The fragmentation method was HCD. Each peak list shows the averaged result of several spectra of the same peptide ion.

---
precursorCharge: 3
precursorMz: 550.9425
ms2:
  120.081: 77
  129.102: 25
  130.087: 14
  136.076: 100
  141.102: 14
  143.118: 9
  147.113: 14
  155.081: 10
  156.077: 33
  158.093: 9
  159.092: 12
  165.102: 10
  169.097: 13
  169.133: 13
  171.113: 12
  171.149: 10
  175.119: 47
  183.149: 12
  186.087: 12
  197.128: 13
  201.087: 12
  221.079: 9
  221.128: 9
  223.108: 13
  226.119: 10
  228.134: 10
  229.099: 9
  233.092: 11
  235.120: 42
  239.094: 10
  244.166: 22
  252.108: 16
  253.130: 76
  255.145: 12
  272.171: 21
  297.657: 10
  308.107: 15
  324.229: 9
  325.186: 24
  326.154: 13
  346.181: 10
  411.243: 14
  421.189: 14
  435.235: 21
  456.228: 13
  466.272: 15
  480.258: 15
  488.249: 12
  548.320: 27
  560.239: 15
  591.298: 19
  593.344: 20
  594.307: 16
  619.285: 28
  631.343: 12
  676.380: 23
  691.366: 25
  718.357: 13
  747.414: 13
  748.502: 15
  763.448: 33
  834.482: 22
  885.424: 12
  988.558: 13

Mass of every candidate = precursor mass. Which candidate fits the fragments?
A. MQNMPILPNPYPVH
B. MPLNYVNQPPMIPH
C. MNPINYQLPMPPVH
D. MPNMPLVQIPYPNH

Option: B; peptide: MPLNYVNQPPMIPH.

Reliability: 99%
Identified fragments: imm(Y) at 136.076, y1 at 156.077, b2 at 229.099, y2-H2O at 235.120, y2 at 253.130, y5^2 at 297.657, int. PLN at 325.186, int. PPM at 326.154, y6^2 at 346.181, b4 at 456.228, int. PLNY at 488.249, a5 at 591.298, y5 at 594.307, b5 at 619.285, y6 at 691.366, b6 at 718.357